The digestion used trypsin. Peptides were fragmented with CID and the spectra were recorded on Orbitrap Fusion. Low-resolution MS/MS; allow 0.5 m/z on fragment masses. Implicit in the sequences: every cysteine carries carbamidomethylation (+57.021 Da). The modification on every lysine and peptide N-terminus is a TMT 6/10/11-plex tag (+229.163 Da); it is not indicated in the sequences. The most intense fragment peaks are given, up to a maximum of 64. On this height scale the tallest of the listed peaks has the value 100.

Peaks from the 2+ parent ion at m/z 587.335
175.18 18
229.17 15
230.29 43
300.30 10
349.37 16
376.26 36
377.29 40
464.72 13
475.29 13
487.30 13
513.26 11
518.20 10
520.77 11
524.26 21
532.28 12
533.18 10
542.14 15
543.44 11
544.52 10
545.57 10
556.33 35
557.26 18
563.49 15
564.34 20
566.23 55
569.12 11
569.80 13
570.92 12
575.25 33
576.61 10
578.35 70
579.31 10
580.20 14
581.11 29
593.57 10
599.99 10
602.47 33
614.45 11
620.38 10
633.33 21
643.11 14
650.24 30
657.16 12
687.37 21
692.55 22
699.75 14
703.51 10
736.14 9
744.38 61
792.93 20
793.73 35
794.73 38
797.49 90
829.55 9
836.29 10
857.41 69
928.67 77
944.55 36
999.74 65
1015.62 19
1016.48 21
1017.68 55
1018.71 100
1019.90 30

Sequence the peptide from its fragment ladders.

The neutral mass is 1172.655 Da for the 2+ precursor at m/z 587.335.

y ions, from the C-terminus, starting at water plus a proton (19.018):
y1 175.18: +156.16 = R
y ion 487.30: +312.12 = a gap consistent with R + R
y ion 650.24: +162.94 = Y
y ion 797.49: +147.25 = F
MH+ exceeds the last y ion by 376.17, corresponding to F with the terminal +229.16

b ions, from the N-terminus, starting at a proton (1.007):
b1 377.29: +376.28 = F with the terminal +229.16
b2 524.26: +146.97 = F
b3 687.37: +163.11 = Y
b4 744.38: +57.01 = G
b5 857.41: +113.03 = L/I
b6 928.67: +71.26 = A
b7 999.74: +71.07 = A
How far from the last b ion to MH+ minus water? 155.91 = R

FFYGLAAR, calculated mass 1172.655 Da, is the peptide that was matched. Note that the steps do not separate L from I.

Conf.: 99%
Peak labels:
ion	m/z
y7	797.49
b6	928.67
parent-H2O++	578.35
b5	857.41
b7	999.74
b4	744.38
b1	377.29
y6	650.24
b2	524.26
b3	687.37
y6-NH3	633.33
y1	175.18
a1	349.37
y2-NH3	229.17
y5	487.30